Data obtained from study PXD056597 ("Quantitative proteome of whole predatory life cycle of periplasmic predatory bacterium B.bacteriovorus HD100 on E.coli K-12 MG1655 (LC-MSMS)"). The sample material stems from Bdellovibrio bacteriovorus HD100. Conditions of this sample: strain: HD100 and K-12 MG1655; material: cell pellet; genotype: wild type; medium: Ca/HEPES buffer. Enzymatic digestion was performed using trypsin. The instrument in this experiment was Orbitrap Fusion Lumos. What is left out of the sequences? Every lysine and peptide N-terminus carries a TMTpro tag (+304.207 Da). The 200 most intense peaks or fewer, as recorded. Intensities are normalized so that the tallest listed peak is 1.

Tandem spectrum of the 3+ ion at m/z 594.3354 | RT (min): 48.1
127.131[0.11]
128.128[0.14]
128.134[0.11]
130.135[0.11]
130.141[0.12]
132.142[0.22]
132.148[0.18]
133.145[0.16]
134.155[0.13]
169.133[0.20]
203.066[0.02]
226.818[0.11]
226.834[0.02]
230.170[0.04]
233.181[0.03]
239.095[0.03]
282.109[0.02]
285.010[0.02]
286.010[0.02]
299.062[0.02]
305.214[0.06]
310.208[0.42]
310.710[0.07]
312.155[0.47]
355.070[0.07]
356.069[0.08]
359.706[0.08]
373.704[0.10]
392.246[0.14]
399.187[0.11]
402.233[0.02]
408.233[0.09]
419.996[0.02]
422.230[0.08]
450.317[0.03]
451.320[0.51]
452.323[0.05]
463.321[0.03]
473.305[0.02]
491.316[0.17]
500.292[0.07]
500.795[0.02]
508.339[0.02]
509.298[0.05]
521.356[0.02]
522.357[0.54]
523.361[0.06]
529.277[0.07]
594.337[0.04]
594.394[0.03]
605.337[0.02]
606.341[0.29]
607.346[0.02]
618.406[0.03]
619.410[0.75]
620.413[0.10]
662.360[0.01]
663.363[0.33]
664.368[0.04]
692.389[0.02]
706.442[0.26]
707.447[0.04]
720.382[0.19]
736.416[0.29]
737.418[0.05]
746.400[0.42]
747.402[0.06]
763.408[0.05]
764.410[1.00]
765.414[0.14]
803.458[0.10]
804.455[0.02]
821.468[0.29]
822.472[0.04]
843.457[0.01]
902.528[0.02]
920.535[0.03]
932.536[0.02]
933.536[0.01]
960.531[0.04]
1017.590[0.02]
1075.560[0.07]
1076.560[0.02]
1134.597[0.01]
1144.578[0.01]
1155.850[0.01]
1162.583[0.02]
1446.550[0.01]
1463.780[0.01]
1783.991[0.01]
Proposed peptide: SVDGTPVDSPAK (prob. 0.99)
Mods: only the fixed ones | Theoretical neutral mass: 1779.9864 Da | Error: -1.1 ppm | Share of listed intensity explained: 85% | Bonds covered: 11 of 11 | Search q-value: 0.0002 | Taxon: Bdellovibrio bacteriovorus
Fragment assignments: [(764.41, "b5"), (619.41, "y3"), (522.36, "y2"), (451.32, "y1"), (312.16, "int(PVD)"), (746.40, "b5-H2O"), (310.21, "y3^2"), (663.36, "b4"), (736.42, "a5"), (606.34, "b3"), (821.47, "y5"), (706.44, "y4"), (132.14, "tag reporter"), (132.15, "tag reporter"), (491.32, "b2"), (133.15, "tag reporter"), (765.41, "b5 13C"), (128.13, "tag reporter"), (392.25, "b1"), (134.16, "tag reporter"), (130.14, "tag reporter"), (127.13, "tag reporter"), (130.14, "tag reporter"), (128.13, "tag reporter"), (399.19, "int(PVDS)"), (620.41, "y3 13C"), (803.46, "y5-H2O"), (500.29, "y7-H2O^2"), (310.71, "y3^2 13C"), (1075.56, "b8"), (523.36, "y2 13C"), (305.21, "tag ion"), (747.40, "b5-H2O 13C"), (452.32, "y1 13C"), (737.42, "a5 13C"), (509.30, "y7^2"), (664.37, "b4 13C"), (707.45, "y4 13C"), (822.47, "y5 13C"), (960.53, "b7"), (594.34, "precursor^3"), (920.54, "y6"), (463.32, "a2"), (1017.59, "y7"), (804.46, "y5-H2O 13C"), (203.07, "int(DS)"), (607.35, "b3 13C"), (473.31, "b2-H2O"), (500.80, "y7-H2O^2 13C"), (1162.58, "b9"), (402.23, "y5-H2O^2"), (902.53, "y6-H2O"), (932.54, "a7"), (1076.56, "b8 13C"), (1144.58, "b9-H2O"), (1134.60, "a9"), (843.46, "b6-H2O"), (933.54, "a7 13C")]